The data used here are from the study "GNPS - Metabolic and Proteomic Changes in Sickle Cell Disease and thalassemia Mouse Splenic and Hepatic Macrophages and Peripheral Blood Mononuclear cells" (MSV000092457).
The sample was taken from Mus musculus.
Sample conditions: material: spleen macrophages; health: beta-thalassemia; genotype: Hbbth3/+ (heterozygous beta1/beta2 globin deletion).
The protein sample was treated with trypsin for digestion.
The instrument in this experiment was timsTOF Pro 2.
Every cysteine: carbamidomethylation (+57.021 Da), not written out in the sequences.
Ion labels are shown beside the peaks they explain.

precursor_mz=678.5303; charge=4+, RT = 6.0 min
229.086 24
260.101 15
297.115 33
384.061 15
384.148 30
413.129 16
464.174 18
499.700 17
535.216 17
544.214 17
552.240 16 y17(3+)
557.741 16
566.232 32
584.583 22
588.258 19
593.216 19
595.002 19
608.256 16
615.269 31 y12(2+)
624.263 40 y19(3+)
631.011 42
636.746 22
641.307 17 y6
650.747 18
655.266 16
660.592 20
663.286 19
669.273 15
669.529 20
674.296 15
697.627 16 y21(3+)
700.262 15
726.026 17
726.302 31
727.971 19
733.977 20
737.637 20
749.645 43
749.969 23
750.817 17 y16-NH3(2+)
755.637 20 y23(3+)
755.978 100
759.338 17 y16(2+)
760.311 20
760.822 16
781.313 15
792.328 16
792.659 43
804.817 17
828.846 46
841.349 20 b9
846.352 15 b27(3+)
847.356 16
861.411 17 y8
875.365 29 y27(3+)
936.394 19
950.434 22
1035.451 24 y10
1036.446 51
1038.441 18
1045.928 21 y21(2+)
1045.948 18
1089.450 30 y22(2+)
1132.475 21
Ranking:
1. SSSGQSSGYSQ[+0.9840]HGSGSGHSSGYGQHGSR 0.35
2. SSSGQSSGYSQHGSGSGHSSGYGQHGSR picked at isotope +1 0.25
3. SSSGQ[+0.9840]SSGYSQHGSGSGHSSGYGQHGSR 0.10